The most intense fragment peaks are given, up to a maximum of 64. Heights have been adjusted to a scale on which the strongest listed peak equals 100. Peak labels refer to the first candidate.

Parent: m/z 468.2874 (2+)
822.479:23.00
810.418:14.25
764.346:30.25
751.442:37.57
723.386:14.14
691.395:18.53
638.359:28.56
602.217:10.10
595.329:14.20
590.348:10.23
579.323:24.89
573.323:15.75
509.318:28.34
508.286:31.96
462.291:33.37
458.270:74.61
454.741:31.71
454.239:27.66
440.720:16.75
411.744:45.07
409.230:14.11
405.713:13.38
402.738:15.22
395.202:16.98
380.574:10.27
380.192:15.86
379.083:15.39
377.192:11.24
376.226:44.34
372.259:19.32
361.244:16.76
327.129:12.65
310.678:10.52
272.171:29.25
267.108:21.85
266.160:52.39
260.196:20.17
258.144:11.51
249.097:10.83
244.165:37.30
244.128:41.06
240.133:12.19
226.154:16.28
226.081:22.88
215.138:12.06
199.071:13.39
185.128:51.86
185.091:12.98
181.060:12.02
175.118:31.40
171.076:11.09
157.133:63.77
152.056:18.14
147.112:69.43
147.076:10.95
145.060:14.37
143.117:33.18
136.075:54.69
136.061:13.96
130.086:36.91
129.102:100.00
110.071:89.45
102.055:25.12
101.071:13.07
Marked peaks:
* 147.112 = y1
* 260.196 = y2
* 266.160 = b2
* 395.202 = b3
* 508.286 = b4
* 579.323 = b5
* 129.102 = y1-H2O
* 130.086 = y1-NH3
* 377.192 = b3-H2O
* 102.055 = immonium E
* 110.071 = immonium H
ID: HKELAPLK [high, 98%]
Chemical formula: C43H74N12O11
Calculated mass: 934.5600 Da
Precursor error: +0.3 ppm
Cleavages seen: 6 of 7
Taxon: Homo sapiens
Probably co-isolated: SGSM(ox)DPSGAHPSVR (3+, m/z 467.55): b2 145.060, y1 175.118, y4 458.270, y5 595.329, y7 723.386, y8 810.418

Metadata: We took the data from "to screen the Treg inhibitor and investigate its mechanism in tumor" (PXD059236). The sample was taken from Homo sapiens. Sample conditions: strain: HEK293T expressing RUNX1-Clu-Myc; genotype: overexpression of RUNX1-Clu-Myc; treatment: MG132 then Lanatoside C; dose: MG132 5 µM; time: MG132 1 h, then Lanatoside C 6 h. The protease used was trypsin. MS instrument: Orbitrap Fusion Lumos | fragmentation: HCD.